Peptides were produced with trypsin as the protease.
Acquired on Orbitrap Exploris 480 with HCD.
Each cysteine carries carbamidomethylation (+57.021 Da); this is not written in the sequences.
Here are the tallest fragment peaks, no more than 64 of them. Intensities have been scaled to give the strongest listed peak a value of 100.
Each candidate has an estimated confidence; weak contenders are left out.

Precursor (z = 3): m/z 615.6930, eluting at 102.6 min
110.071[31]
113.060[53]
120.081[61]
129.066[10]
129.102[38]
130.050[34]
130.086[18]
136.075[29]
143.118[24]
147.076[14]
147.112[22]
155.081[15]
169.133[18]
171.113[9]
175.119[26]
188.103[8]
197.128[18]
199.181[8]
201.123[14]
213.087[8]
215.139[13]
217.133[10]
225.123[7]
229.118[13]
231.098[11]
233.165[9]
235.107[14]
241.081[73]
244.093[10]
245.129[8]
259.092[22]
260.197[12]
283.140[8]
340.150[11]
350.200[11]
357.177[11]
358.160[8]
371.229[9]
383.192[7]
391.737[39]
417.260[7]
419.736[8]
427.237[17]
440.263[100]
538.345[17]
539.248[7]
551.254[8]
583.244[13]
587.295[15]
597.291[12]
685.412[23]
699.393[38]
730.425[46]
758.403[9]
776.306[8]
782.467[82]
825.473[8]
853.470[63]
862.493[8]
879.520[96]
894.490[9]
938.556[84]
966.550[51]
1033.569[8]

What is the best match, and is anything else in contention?
FLRPGQPGLPPFLLHR
Estimated confidence: 99%
Alternatives: none in contention

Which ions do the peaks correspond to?
175.119 [y(1)], 538.345 [y(4)], 685.412 [y(5)], 782.467 [y(6)], 391.737 [y(6)(2+)], 879.520 [y(7)], 440.263 [y(7)(2+)], 417.260 [b(3)], 699.393 [b(6)], 350.200 [b(6)(2+)], 853.470 [b(8)], 427.237 [b(8)(2+)], 966.550 [b(9)], 862.493 [y(7)-NH3], 233.165 [a(2)], 825.473 [a(8)], 938.556 [a(9)], 143.118 [internal GL-CO], 155.081 [internal PG], 171.113 [internal GL], 217.133 [internal PF-CO], 245.129 [internal PF], 283.140 [internal PGQ], 110.071 [H immonium], 120.081 [F immonium]

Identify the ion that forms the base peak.
The ion observed at m/z 440.263 is y(7)(2+). It represents the last 7 residues (PPFLLHR), charge 2+.

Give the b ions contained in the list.
b3, b6, b8 and b9.

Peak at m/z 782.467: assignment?
The peak at m/z 782.467 is assigned to y(6), which represents the last 6 residues (PFLLHR), charge 1+.